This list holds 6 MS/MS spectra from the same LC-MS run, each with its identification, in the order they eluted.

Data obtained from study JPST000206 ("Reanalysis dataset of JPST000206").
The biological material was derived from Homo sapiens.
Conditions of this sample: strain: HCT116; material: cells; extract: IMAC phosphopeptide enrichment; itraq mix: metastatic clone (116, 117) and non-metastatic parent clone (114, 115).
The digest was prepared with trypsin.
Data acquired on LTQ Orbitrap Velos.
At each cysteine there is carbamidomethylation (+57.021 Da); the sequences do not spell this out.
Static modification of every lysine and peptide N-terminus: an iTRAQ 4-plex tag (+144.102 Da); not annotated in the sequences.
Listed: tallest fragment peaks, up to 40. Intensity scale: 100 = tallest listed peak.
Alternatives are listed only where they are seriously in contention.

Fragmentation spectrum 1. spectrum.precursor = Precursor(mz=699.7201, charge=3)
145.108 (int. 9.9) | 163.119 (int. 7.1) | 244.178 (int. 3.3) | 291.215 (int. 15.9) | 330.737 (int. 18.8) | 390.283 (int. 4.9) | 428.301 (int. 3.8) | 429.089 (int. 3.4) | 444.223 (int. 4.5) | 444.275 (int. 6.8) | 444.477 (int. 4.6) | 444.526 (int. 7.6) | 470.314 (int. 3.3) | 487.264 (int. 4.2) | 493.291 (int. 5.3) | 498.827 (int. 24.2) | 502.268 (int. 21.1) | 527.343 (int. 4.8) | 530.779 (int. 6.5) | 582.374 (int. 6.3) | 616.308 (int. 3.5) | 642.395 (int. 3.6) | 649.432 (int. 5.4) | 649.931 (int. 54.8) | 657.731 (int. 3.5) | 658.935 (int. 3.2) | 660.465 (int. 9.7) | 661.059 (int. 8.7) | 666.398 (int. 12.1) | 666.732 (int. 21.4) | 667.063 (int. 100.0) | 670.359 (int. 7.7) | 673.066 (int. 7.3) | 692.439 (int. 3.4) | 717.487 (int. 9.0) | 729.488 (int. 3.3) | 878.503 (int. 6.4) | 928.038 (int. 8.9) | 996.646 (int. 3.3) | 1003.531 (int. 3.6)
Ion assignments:
* 291.215 = y(1) +K
* 660.465 = y(3) +PK
* 330.737 = y(3)++
* 244.178 = b(1) +V
* 487.264 = b(3) +NE
* 616.308 = b(4) +E
* 1003.531 = b(6) +KD
* 502.268 = b(6)++
* 530.779 = b(7)++ +G
* 729.488 = y(4)-H3PO4
* 470.314 = y(6)-H3PO4++
* 996.646 = y(7)-H3PO4
* 498.827 = y(7)-H3PO4++
* 692.439 = y(9)-H3PO4++
* 878.503 = y(12)-H3PO4++
* 670.359 = b(10)-H3PO4++
* 667.063 = precursor-H3PO4+++
* 145.108 = cleaved tag
Top candidate: VNEEKDGPIS(+79.97)PKK
Est. probability: 95%
Calculated mass: 2096.1366 Da
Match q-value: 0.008
Species: Homo sapiens

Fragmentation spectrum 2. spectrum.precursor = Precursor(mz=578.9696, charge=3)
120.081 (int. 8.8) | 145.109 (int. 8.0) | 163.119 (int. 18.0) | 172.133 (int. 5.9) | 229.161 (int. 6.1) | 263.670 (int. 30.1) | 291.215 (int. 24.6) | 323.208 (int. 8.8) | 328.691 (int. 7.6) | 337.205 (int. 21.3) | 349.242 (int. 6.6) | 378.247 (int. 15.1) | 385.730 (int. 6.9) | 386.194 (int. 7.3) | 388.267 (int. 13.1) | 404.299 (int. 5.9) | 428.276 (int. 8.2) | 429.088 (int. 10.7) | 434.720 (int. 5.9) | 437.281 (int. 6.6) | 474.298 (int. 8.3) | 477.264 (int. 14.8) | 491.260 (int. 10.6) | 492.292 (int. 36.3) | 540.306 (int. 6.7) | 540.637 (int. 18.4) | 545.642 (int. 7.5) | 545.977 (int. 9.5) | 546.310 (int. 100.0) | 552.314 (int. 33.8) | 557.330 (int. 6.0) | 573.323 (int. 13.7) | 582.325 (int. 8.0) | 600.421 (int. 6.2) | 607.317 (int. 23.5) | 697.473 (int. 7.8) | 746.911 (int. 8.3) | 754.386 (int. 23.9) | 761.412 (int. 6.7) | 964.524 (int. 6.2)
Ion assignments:
* 291.215 = y(1) +K
* 378.247 = y(2) +S
* 492.292 = y(3) +N
* 607.317 = y(4) +D
* 754.386 = y(5) +F
* 964.524 = y(7) +PL
* 229.161 = b(2)++ +RR
* 386.194 = b(4)++ +S(+79.97)F
* 434.720 = b(5)++ +P
* 491.260 = b(6)++ +L
* 263.670 = b(3)-H3PO4++
* 337.205 = b(4)-H3PO4++
* 385.730 = b(5)-H3PO4++
* 573.323 = b(8)-H3PO4++
* 546.310 = precursor-H3PO4+++
* 120.081 = immonium F
* 145.109 = cleaved tag
Top candidate: RRS(+79.97)FPLFDNSK
Est. probability: 98%
Calculated mass: 1733.8858 Da
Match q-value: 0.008
Species: Homo sapiens

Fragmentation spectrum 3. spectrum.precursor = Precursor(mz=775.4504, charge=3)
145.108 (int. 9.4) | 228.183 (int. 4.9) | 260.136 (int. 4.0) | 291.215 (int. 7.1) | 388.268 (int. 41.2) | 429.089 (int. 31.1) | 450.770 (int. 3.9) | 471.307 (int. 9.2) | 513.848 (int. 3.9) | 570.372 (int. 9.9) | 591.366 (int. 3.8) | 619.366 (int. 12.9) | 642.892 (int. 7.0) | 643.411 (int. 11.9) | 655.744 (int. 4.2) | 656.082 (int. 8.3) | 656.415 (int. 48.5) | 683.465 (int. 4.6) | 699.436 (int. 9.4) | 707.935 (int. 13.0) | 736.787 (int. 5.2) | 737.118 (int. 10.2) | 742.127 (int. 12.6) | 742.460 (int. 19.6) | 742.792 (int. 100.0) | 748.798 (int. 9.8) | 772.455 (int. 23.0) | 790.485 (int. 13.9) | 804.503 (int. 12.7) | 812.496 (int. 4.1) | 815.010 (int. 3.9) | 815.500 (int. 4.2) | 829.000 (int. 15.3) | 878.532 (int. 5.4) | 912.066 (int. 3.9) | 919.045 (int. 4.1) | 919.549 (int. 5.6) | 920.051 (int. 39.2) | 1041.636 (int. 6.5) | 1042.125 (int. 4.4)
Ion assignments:
* 291.215 = y(1) +K
* 388.268 = y(2) +P
* 260.136 = b(1) +D
* 619.366 = b(3) +SK
* 450.770 = b(6)++ +PIA
* 643.411 = b(8)++ +LK
* 707.935 = b(9)++ +E
* 772.455 = b(10)++ +E
* 829.000 = b(11)++ +I
* 878.532 = b(12)++ +V
* 471.307 = y(3)-H3PO4
* 570.372 = y(4)-H3PO4
* 804.503 = y(12)-H3PO4++
* 920.051 = b(13)-H3PO4++
* 591.366 = a(3)
* 742.792 = precursor-H3PO4+++
* 145.108 = cleaved tag
Top candidate: DSKPIALKEEIVT(+79.97)PK
Est. probability: 95%
Calculated mass: 2323.3251 Da
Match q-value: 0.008
Species: Homo sapiens

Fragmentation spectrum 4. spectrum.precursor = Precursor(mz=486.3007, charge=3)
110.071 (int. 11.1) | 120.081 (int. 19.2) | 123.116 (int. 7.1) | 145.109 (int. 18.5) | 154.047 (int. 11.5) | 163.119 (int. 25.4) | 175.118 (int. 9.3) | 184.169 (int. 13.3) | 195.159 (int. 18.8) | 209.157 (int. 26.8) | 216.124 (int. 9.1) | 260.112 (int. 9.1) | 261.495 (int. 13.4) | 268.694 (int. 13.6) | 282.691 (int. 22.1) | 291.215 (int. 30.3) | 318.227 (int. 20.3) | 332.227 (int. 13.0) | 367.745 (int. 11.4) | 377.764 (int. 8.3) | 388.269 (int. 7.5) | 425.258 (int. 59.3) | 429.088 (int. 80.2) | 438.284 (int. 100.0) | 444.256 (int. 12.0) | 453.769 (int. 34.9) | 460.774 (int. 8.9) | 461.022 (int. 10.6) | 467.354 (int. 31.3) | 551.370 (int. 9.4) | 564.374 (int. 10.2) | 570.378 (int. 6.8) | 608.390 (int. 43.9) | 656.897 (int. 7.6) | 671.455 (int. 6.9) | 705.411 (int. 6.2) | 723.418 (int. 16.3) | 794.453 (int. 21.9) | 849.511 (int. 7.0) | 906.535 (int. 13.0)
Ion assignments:
* 291.215 = y(1) +K
* 438.284 = y(2) +F
* 551.370 = y(3) +I
* 608.390 = y(4) +G
* 723.418 = y(5) +D
* 794.453 = y(6) +A
* 209.157 = b(1)++ +K
* 564.374 = b(2) +F
* 282.691 = b(2)++
* 332.227 = b(3)++ +V
* 367.745 = b(4)++ +A
* 849.511 = b(5) +D
* 425.258 = b(5)++
* 906.535 = b(6) +G
* 453.769 = b(6)++
* 705.411 = y(5)-H2O
* 120.081 = immonium F
* 145.109 = cleaved tag
Top candidate: KFVADGIFK
Est. probability: 98%
Calculated mass: 1455.8815 Da
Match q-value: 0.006
Species: Homo sapiens

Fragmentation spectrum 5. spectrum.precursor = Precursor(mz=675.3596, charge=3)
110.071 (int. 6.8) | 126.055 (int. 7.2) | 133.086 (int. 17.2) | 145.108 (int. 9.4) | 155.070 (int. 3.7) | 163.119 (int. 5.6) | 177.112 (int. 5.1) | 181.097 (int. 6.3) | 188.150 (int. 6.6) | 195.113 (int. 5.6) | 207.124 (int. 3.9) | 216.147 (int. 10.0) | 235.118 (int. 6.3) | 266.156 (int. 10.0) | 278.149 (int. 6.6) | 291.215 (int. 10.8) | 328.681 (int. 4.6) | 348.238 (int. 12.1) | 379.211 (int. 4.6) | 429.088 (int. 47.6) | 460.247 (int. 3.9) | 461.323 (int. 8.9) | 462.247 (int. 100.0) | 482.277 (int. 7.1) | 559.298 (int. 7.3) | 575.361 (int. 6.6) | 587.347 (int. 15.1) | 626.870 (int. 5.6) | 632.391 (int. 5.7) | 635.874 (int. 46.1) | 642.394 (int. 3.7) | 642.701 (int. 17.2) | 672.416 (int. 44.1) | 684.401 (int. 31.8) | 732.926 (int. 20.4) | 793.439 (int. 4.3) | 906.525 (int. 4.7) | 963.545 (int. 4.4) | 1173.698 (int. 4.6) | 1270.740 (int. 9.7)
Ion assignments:
* 291.215 = y(1) +K
* 348.238 = y(2) +G
* 461.323 = y(3) +L
* 575.361 = y(4) +N
* 672.416 = y(5) +P
* 906.525 = y(7) +PH
* 963.545 = y(8) +G
* 482.277 = y(8)++
* 1173.698 = y(10) +PL
* 587.347 = y(10)++
* 1270.740 = y(11) +P
* 635.874 = y(11)++
* 684.401 = y(12)++ +P
* 732.926 = y(13)++ +P
* 216.147 = b(1) +A
* 379.211 = b(2) +Y
* 462.247 = b(3)-H3PO4
* 559.298 = b(4)-H3PO4
* 188.150 = a(1)
* 642.701 = precursor-H3PO4+++
* 195.113 = internal-PP
* 207.124 = internal-PH-CO
* 235.118 = internal-PH
* 110.071 = immonium H
* 145.108 = cleaved tag
Top candidate: AYT(+79.97)PPPPLGPHPNLGK
Est. probability: 99%
Calculated mass: 2023.0536 Da
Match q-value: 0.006
Species: Homo sapiens

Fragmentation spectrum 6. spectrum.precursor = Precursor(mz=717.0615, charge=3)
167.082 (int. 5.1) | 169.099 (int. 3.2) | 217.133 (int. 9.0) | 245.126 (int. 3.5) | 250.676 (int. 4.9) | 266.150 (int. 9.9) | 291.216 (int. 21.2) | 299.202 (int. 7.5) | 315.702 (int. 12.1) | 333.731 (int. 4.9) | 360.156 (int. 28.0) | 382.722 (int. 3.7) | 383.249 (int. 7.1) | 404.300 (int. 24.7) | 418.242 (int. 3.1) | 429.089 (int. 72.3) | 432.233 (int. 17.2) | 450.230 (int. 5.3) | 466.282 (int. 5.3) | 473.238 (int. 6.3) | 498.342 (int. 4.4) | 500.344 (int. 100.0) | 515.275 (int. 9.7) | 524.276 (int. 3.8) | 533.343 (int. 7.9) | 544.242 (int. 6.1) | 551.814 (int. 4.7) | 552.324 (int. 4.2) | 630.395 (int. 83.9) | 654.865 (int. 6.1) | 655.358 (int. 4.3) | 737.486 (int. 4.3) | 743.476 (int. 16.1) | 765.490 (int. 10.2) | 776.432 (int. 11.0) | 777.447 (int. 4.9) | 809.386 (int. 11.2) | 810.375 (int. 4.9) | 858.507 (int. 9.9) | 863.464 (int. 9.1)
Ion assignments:
* 291.216 = y(1) +K
* 404.300 = y(2) +L
* 533.343 = y(3) +E
* 630.395 = y(4) +P
* 315.702 = y(4)++
* 743.476 = y(5) +L
* 858.507 = y(6) +D
* 551.814 = y(8)++ +PF
* 776.432 = y(13)++
* 863.464 = b(5)
* 432.233 = b(5)++
* 524.276 = b(7)++ +PS
* 500.344 = b(2)-H3PO4
* 250.676 = b(2)-H3PO4++
* 299.202 = b(3)-H3PO4++
* 765.490 = b(5)-H3PO4
* 383.249 = b(5)-H3PO4++
* 515.275 = b(7)-H2O++
* 654.865 = b(10)-H3PO4++
* 169.099 = internal-PA
* 217.133 = internal-PF-CO
* 245.126 = internal-PF
* 266.150 = internal-PPA
* 360.156 = internal-PFD
* 450.230 = internal-PPAPS
* 473.238 = internal-PFDL
* 544.242 = internal-PSPFD
* 552.324 = y(8)++ M+1
* 655.358 = b(10)-H3PO4++ M+1
Top candidate: KT(+79.97)PPAPSPFDLPELK
Est. probability: 98%
Calculated mass: 2148.1597 Da
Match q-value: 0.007
Species: Homo sapiens